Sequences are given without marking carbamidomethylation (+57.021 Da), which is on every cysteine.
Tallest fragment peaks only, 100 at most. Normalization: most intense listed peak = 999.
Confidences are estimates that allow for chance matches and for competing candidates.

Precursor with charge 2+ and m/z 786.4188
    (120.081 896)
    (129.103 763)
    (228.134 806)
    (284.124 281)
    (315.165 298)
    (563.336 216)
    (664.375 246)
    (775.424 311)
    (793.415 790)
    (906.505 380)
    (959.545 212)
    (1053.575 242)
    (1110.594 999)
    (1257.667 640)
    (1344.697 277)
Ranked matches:
- INSFGFIETPYRK, 99%
Mods: none
Chemical formula: C74H110N18O20
Calculated mass: 1570.8144 Da
Precursor mass error: +5.5 ppm
Share of listed intensity explained: 89%
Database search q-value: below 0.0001
Observed mass: 1570.823 Da
Order not fixed by the main ion series: I1-N2, P10-K13
Identified fragments: 1110.59 -> y9 | 120.08 -> immonium F | 228.13 -> b2 | 793.42 -> y6 | 129.10 -> y1-H2O | 1257.67 -> y10 | 906.51 -> y7 | 315.17 -> b3 | 1344.70 -> y11 | 664.38 -> y5 | 1053.58 -> y8 | 563.34 -> y4

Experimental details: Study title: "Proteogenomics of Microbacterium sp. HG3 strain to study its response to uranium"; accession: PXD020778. Sample from Microbacterium sp. Experimental condition: strain: HG3. Protease used: trypsin. The instrument was Q Exactive HF.